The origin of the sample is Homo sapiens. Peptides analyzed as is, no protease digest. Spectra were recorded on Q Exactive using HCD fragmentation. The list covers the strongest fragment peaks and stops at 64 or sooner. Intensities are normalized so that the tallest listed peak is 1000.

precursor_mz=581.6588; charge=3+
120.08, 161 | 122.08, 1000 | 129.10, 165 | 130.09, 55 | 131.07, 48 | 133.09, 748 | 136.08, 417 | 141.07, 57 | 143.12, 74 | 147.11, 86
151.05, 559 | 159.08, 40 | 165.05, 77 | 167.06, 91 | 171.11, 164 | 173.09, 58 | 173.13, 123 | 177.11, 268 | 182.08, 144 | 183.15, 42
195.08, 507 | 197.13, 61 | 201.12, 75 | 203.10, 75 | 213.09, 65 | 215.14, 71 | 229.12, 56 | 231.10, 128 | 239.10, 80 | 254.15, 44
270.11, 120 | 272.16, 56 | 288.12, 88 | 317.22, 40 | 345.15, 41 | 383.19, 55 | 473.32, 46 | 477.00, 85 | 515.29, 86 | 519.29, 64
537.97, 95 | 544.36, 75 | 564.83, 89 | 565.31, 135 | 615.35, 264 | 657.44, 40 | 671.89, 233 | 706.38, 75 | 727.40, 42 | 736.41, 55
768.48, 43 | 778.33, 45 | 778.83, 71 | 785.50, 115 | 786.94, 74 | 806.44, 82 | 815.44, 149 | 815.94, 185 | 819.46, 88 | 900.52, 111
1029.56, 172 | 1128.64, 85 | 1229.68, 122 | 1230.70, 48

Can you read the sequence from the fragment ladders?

The precursor's neutral mass is 1741.955 Da, given m/z 581.6588 and charge 3+.

y series, C-terminal end first, starting from the mass of water plus a proton (19.018):
y1 147.11: +128.09 = K
y3 317.22: +170.11 = maybe A + V, or G + L/I; order not shown
y4 473.32: +156.10 = R
y5 544.36: +71.04 = A
y6 657.44: +113.08 = L/I
y7 785.50: +128.06 = Q
y8 900.52: +115.02 = D
y9 1029.56: +129.04 = E
y10 1128.64: +99.08 = V
y11 1229.68: +101.04 = T
MH+ minus the last y ion: 513.28 = a gap (residues unknown)

b ladder (N-terminus first), start = proton (1.007):
b2 171.11: +170.10 = maybe A + V, or G + L/I; order not shown
b3 272.16: +101.05 = T
b? 615.35: +343.19 = a gap (residues unknown)

Across the two ladders, b 272.16 to the complement of y 1229.68: 242.13 = maybe E + L/I, or K + N; order not shown

Putting the steps together: {170.10}T{242.13}TVEDQLAR{170.11}K. This is not a full sequence. Read L as L or I.

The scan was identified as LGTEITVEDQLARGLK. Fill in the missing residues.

The gap of 170.10 is LG, calculated 170.106.
The gap of 242.13 is EI, calculated 242.127.
The gap of 170.11 is GL, calculated 170.106.
Total: 1741.957 Da calculated, 1741.955 Da from the precursor.

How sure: 99%
Fragment matches:
* 129.10 = y1-H2O
* 130.09 = y1-NH3
* 143.12 = a2
* 147.11 = y1
* 171.11 = b2
* 254.15 = b3-H2O
* 270.11 = internal GTE-H2O
* 272.16 = b3
* 288.12 = internal GTE
* 317.22 = y3
* 383.19 = b4-H2O
* 473.32 = y4
* 515.29 = y9++
* 544.36 = y5
* 564.83 = y10++
* 615.35 = b6
* 657.44 = y6
* 671.89 = y12++
* 727.40 = y13-H2O++
* 736.41 = y13++
* 768.48 = y7-NH3
* 785.50 = y7
* 786.94 = y14++
* 806.44 = y15-H2O++
* 815.44 = y15++
* 815.94 = y15++ M+1
* 900.52 = y8
* 1029.56 = y9
* 1128.64 = y10
* 1229.68 = y11